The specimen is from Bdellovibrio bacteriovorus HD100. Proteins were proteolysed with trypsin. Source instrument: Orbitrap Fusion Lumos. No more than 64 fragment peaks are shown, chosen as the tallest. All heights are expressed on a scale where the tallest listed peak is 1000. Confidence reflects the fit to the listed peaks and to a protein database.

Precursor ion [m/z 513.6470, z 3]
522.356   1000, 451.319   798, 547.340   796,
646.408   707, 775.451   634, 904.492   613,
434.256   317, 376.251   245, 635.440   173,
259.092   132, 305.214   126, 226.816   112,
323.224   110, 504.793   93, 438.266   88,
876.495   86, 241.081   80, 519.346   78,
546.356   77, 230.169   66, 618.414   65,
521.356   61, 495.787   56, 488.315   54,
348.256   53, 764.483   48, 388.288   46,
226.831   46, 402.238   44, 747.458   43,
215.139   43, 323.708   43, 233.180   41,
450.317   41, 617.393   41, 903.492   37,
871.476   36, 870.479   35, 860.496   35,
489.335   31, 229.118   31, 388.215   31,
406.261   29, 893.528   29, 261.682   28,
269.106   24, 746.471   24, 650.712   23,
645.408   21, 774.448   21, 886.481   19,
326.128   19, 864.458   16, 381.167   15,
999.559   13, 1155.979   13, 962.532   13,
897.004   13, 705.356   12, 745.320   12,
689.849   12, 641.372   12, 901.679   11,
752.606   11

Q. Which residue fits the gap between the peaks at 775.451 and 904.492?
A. Measured gap 129.041 versus residue mass 129.043: a match to glutamate (E).

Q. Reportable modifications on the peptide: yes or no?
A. Yes. The peptide carries the following: a TMTpro tag on the N-terminus and a TMTpro tag on K8.

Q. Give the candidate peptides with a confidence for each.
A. {"[TMTpro]-ELVEELAK[TMTpro]": "secure, 99%"}

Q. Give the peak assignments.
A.
522.356  y2
451.319  y1
547.340  b2
646.408  b3
775.451  b4
904.492  b5
434.256  b1
635.440  y3
259.092  int(EE)
305.214  whole tag
438.266  y5-H2O 2+
876.495  y5-NH3
241.081  int(EE-H2O)
519.346  a2
618.414  a3
764.483  y4
747.458  y4-NH3
229.118  int(VE)
406.261  a1
893.528  y5
261.682  y2 2+
746.471  y4-H2O
886.481  b5-H2O
999.559  b6-H2O

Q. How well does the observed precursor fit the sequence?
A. Expected m/z 513.6477; deviation -1.4 ppm.